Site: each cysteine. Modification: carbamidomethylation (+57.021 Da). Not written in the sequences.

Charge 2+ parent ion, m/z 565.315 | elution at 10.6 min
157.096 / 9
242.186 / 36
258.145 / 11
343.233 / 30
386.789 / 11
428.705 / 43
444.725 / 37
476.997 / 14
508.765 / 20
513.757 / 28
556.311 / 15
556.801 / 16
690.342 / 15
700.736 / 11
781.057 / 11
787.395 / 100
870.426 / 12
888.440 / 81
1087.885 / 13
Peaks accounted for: y5 690.34; y6 +P 787.40; y7 +T 888.44; y7 2+ 444.73; b2 +IK 242.19; b3 +T 343.23; y7-H2O 870.43; p-H2O 2+ 556.31; p-NH3 2+ 556.80
Plausible peptides:
- IKTPEEERK - 99%
Elemental formula: C48H84N14O17 | Intensity explained: 67% | Bond coverage: 3 of 8 | From protein: Phosphoenolpyruvate synthase (ppsA, O67899) | Residues: 359-367 | Protein's organism: Aquifex aeolicus | Observed mass: 1128.615 Da | Stretches of unproven order: I1-K2, E5-K9

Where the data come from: Sample: Aquifex aeolicus. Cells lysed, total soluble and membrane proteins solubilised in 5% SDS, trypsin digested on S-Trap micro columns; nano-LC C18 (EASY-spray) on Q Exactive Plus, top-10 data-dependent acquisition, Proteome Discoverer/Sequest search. Digestion was done with trypsin. Note that fragmentation was by HCD.